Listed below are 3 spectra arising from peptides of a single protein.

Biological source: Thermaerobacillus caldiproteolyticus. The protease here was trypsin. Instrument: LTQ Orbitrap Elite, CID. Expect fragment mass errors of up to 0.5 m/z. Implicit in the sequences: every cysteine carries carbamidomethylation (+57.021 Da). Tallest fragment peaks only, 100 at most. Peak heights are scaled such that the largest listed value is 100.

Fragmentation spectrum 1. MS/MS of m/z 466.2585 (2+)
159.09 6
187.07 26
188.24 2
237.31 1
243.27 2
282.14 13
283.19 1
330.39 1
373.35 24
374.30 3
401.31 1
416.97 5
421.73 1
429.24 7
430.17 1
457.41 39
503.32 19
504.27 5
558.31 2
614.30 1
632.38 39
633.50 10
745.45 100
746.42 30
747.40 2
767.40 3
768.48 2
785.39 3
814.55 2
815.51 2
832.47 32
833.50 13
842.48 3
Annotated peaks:
mz,ion
374.30,y3
503.32,y4
632.38,y5
745.45,y6
373.35,y6++
832.47,y7
416.97,y7++
187.07,b2
429.24,b4
558.31,b5
785.39,b7
614.30,y5-H2O
814.55,y7-H2O
282.14,b3-H2O
767.40,b7-H2O
159.09,a2
457.41,prec-H2O++
430.17,b4 13C
504.27,y4 13C
633.50,y5 13C
746.42,y6 13C
833.50,y7 13C
Peptide call: VSLEENIK (99%)

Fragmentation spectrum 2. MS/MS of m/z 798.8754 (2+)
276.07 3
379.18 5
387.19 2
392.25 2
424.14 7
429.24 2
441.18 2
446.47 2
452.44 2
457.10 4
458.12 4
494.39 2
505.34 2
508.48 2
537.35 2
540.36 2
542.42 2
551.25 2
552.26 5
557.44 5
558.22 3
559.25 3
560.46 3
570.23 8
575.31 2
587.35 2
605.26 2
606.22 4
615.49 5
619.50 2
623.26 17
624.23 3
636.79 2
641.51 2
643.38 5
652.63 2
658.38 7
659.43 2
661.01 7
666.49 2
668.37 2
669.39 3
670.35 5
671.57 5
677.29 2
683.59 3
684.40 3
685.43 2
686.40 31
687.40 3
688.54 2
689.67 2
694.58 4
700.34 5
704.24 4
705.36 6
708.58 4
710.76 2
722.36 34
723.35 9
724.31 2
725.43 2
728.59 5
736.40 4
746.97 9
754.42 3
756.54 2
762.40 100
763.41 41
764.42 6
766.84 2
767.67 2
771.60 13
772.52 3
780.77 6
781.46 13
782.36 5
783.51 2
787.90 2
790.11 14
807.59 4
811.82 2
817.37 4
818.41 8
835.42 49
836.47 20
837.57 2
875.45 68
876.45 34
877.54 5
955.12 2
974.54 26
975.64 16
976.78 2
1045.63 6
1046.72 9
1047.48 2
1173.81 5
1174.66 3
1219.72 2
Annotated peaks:
mz,ion
379.18,y3
551.25,y5
762.40,y7
875.45,y8
974.54,y9
1045.63,y10
424.14,b3
552.26,b4
623.26,b5
722.36,b6
835.42,b7
1046.72,b9
606.22,b5-NH3
705.36,b6-NH3
817.37,b7-H2O
818.41,b7-NH3
790.11,prec-H2O++
624.23,b5 13C
723.35,b6 13C
763.41,y7 13C
836.47,b7 13C
876.45,y8 13C
975.64,y9 13C
Peptide call: FEM[+15.9949]QAVLPNGDFGR (99%)

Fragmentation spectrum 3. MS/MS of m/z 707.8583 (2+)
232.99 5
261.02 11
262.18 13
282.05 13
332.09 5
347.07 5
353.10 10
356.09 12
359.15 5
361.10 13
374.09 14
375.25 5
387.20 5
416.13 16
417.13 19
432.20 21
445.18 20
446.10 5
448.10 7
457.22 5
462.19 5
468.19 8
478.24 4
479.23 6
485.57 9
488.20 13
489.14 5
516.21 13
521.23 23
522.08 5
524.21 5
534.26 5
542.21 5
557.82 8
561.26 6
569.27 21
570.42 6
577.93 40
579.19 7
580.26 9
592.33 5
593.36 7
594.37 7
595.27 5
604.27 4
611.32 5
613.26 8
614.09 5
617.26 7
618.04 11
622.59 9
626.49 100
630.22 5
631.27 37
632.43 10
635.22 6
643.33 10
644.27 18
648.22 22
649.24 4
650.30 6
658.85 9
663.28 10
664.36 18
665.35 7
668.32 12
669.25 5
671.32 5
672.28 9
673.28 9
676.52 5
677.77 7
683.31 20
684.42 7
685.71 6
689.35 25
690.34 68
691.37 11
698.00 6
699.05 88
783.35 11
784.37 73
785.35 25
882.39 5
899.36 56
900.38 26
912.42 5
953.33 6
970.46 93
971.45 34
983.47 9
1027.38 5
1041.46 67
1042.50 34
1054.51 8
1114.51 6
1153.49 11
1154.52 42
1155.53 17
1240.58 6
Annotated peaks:
mz,ion
262.18,y2
361.10,y3
432.20,y4
569.27,y5
683.31,y6
784.37,y7
899.36,y8
970.46,y9
1041.46,y10
521.23,y10++
1154.52,y11
577.93,y11++
626.49,y12++
261.02,b2
374.09,b3
445.18,b4
516.21,b5
631.27,b6
983.47,b9
1054.51,b10
1153.49,b11
1240.58,b12
882.39,y8-NH3
953.33,y9-NH3
356.09,b3-H2O
613.26,b6-H2O
232.99,a2
417.13,a4
488.20,a5
699.05,prec-H2O++
446.10,b4 13C
570.42,y5 13C
632.43,b6 13C
684.42,y6 13C
785.35,y7 13C
900.38,y8 13C
971.45,y9 13C
1042.50,y10 13C
1155.53,y11 13C
Peptide call: YPLAADTNHAVSR (99%)

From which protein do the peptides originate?
Alkyl hydroperoxide reductase subunit AhpC (HNR31_000931, A0A7W0BX40).

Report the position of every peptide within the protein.
FEMQAVLPNGDFGR (13-26), VSLEENIK (27-34), YPLAADTNHAVSR (102-114).

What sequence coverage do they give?
The peptides include 35 of the 182 residues of the protein (19%).